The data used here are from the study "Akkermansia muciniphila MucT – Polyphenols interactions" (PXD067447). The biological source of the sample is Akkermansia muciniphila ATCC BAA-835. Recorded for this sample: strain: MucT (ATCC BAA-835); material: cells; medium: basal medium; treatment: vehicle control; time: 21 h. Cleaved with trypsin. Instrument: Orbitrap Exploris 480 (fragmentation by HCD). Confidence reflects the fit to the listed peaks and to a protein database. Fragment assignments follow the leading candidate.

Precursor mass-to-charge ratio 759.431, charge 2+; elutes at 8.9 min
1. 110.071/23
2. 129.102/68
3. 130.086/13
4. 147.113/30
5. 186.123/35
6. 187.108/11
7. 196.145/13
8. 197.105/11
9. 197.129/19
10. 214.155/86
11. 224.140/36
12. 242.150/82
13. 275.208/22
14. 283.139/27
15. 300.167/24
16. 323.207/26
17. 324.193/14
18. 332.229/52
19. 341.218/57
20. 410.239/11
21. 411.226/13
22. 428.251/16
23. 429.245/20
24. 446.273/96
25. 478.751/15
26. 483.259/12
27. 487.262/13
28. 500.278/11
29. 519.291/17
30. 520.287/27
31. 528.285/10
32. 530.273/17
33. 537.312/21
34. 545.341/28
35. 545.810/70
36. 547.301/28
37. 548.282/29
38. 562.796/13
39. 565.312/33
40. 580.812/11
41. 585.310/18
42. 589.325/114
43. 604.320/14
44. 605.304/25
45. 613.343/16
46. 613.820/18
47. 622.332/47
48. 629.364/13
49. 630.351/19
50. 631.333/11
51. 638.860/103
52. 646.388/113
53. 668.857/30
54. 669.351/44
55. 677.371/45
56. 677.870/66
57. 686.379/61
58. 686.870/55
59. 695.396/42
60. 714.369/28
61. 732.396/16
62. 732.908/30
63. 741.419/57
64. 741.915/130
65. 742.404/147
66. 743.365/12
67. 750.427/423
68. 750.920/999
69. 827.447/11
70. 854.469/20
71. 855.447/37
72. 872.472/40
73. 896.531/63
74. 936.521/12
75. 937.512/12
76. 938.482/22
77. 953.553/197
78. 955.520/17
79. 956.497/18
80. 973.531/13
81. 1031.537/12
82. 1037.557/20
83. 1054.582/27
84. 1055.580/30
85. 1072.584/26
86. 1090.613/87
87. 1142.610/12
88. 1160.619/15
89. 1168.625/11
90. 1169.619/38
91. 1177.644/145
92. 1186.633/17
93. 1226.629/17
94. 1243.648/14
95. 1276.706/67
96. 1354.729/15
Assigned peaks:
mz,ion
147.11,y1
275.21,y2
332.23,y3
446.27,y4
545.34,y5
646.39,y6
896.53,y8
953.55,y9
1090.61,y10
545.81,y10++
1177.64,y11
589.33,y11++
1276.71,y12
638.86,y12++
695.40,y13++
242.15,b2
341.22,b3
428.25,b4
565.31,b5
622.33,b6
872.47,b8
973.53,b9
487.26,b9++
1072.58,b10
1186.63,b11
1243.65,b12
686.38,b13++
129.10,y1-H2O
130.09,y1-NH3
429.25,y4-NH3
629.36,y6-NH3
936.52,y9-NH3
1160.62,y11-NH3
580.81,y11-NH3++
630.35,y12-NH3++
224.14,b2-H2O
323.21,b3-H2O
324.19,b3-NH3
410.24,b4-H2O
411.23,b4-NH3
547.30,b5-H2O
548.28,b5-NH3
604.32,b6-H2O
605.30,b6-NH3
854.47,b8-H2O
855.45,b8-NH3
955.52,b9-H2O
956.50,b9-NH3
478.75,b9-NH3++
1054.58,b10-H2O
528.29,b10-NH3++
1168.63,b11-H2O
585.31,b11-NH3++
1226.63,b12-NH3
613.82,b12-NH3++
1354.73,b13-NH3
677.37,b13-H2O++
677.87,b13-NH3++
214.16,a2
537.31,a5
750.43,precursor-H2O++
750.92,precursor-NH3++
186.12,internal-GK
187.11,internal-VS
300.17,internal-NGK
110.07,immonium H
1055.58,b10-H2O 13C
Assignment: QLVSHGHITVNGKK
Match probability: 99%
Modifications: none; Chemical formula: C66H112N22O19; Measured neutral mass: 1516.847 Da; Order not fixed by the main ion series: H7-I8